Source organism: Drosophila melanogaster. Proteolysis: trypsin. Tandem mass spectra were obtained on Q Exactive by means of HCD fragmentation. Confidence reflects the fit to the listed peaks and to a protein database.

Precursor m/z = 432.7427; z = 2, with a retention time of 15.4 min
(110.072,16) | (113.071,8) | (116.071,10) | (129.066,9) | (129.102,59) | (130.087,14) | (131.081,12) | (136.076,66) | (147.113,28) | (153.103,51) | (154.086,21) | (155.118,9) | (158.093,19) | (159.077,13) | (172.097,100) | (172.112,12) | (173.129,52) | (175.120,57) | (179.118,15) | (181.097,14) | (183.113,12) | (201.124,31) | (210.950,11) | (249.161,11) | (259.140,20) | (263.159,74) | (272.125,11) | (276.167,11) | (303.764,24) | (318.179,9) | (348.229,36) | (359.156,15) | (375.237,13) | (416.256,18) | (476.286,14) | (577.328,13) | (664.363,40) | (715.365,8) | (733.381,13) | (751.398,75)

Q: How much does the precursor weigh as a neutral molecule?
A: 863.471 Da, from (m/z − 1.00728) × 2.

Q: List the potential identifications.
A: ISSTTVTR (0.99)

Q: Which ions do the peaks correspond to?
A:
158.093  y1-17
173.129  a2
175.120  y1
183.113  b2-18
201.124  b2
259.140  y2-17
276.167  y2
375.237  y3
476.286  y4
577.328  y5
664.363  y6
733.381  y7-18
751.398  y7

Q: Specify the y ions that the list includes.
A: y1, y2, y3, y4, y5, y6 and y7.

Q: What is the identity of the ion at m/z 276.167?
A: It is y2 at m/z 276.167: the last 2 residues (TR), charge 1+.

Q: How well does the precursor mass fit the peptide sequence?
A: The m/z calculates to 432.7429, so the error is -0.5 ppm.

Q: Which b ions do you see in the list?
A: b2.